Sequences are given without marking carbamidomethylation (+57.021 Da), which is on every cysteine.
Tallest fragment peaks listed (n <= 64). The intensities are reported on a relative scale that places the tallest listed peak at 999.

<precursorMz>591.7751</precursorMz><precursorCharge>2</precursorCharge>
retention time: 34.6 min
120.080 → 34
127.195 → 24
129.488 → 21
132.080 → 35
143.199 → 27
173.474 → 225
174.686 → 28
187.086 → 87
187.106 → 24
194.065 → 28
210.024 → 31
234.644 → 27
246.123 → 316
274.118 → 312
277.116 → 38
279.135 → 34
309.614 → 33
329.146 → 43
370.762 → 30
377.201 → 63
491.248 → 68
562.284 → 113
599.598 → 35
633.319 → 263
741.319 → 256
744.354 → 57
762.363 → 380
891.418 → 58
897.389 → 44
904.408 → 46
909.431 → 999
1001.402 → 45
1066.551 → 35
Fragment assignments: 120.080 -> immonium F, 246.123 -> a2, 274.118 -> b2, 277.116 -> FE internal, 377.201 -> y3, 491.248 -> y4, 562.284 -> y5, 633.319 -> y6, 744.354 -> y7-H2O, 762.363 -> y7, 891.418 -> y8-H2O, 909.431 -> y8
Peptide candidates:
1) SWFEAANTEK: 0.99
PTMs: none
Formula: C53H75N13O18
Precursor error: +0.3 ppm
Intensity explained: 70%
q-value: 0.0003
Source protein: Acetyl-CoA/biotin carboxylase (cut6, B6K3W9)
Protein positions: 2207-2216
Taxon: Schizosaccharomyces japonicus

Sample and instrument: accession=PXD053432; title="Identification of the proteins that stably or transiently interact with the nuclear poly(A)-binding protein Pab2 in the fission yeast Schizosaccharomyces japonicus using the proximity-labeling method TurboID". The specimen is from Schizosaccharomyces japonicus. Sample conditions: material: vegetative cells; genotype: Pab2-TurboID fusion; treatment: bait: Pab2-TurboID proximity labeling; extract: streptavidin enrichment of biotinylated proteins. Digestion was done with trypsin. Mass spectrometer: Orbitrap Fusion. Fragmentation method: HCD.